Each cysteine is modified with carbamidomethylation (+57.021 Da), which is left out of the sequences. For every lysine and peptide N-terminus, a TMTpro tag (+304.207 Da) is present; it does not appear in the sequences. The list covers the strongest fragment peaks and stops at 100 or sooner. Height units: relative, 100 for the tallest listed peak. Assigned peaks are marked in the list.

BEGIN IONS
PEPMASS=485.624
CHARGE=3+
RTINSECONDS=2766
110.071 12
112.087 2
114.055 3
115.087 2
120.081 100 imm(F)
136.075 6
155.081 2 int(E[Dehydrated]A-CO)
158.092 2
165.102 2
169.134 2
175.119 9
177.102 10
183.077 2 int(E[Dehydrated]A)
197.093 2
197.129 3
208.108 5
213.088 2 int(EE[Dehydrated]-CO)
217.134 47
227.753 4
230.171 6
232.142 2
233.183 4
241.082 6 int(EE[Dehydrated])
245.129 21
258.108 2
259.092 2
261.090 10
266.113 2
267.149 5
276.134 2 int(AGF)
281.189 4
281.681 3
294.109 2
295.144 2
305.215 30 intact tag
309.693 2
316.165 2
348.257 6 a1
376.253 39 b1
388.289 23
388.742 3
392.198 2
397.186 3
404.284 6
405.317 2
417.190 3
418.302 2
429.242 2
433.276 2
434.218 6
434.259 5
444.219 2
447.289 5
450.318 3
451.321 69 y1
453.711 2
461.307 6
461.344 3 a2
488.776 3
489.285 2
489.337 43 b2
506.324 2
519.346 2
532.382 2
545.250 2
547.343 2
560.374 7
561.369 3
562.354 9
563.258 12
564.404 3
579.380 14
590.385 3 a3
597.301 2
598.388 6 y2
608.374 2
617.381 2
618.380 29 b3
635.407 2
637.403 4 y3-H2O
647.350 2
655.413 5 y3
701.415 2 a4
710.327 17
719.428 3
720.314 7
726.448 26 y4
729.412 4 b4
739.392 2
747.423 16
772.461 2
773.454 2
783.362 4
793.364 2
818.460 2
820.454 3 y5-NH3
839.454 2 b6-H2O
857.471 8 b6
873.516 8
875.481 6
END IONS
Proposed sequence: ALEE[Dehydrated]AGFK
Conf.: 0.90
Mods: dehydration on E4
Share of listed intensity explained: 50%
From protein: Calpain-2 catalytic subunit (CAPN2, P17655)
Position in protein: 630-637
Measured neutral mass: 1453.850 Da

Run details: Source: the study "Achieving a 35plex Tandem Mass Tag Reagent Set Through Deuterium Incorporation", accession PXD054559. In terms of species, the sample is from Homo sapiens. Experimental condition: material: cells. The digestion used trypsin. The spectra were recorded with HCD fragmentation.